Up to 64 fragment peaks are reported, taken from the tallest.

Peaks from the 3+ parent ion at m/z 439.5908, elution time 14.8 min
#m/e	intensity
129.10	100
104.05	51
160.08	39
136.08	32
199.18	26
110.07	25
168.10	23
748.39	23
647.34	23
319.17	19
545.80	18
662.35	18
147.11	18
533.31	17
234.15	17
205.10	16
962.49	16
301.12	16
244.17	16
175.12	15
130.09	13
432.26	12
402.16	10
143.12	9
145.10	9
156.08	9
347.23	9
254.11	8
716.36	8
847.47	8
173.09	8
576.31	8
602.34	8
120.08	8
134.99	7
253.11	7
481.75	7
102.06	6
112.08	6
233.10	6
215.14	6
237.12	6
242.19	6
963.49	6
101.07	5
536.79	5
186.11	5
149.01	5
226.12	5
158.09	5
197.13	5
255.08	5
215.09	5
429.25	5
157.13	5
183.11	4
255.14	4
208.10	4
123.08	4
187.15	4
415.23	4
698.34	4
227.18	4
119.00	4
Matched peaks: 175.12 [y1], 319.17 [y3], 432.26 [y4], 533.31 [y5], 662.35 [y6], 847.47 [y8], 962.49 [y9], 481.75 [y9++], 545.80 [y10++], 602.34 [y11++], 227.18 [b2], 158.09 [y1-NH3], 415.23 [y4-NH3], 536.79 [y10-H2O++], 199.18 [a2], 429.25 [int. KDGK], 102.06 [imm(E)]
ID: ILKDGKETIGSR
Chance of being right: 0.99
Other possibilities: none found
Modifications: none | Molecular formula: C56H101N17O19 | Theoretical neutral mass: 1315.7460 Da | Share of listed intensity explained: 24% | Cleavages seen: 9 of 11 | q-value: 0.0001 | Residues the ladder does not order: G5-K6, G10-S11

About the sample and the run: The study covers Candidatus Kuenenia stuttgartensis and Candidatus Brocadia sapporoensis. Protease for the digest: trypsin. Instrument = Q Exactive; fragmentation = HCD.